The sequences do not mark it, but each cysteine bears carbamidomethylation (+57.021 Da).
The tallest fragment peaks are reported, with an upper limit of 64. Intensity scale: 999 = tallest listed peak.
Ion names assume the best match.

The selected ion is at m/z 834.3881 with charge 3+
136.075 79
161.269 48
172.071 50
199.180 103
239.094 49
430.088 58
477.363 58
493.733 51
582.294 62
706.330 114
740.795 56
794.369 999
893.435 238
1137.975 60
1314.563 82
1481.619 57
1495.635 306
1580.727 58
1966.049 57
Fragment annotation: 136.075 [imm(Y)] | 199.180 [a2] | 582.294 [y5] | 794.369 [y7] | 893.435 [y8] | 1314.563 [b11-H2O] | 1495.635 [b12]
Sequence: LLEDEQDRDMSYIVPDQGSYK
Estimated confidence: strong
Mass error: -0.1 ppm
Backbone bonds with an ion: 4 of 20
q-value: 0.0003
Measured neutral mass: 2500.142 Da

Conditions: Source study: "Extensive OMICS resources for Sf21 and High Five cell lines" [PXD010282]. Species listed for the study: Spodoptera frugiperda and Trichoplusia ni. Sample details: strain: High Five; material: cells; extract: tryptic peptides, high pH reversed-phase prefractionated; method: MaxQuant Andromeda peak list, HCD FTMS. The peptides result from digestion with trypsin. These are deconvoluted peaks, so an ion of higher charge, the precursor included, can appear at its 1+ m/z.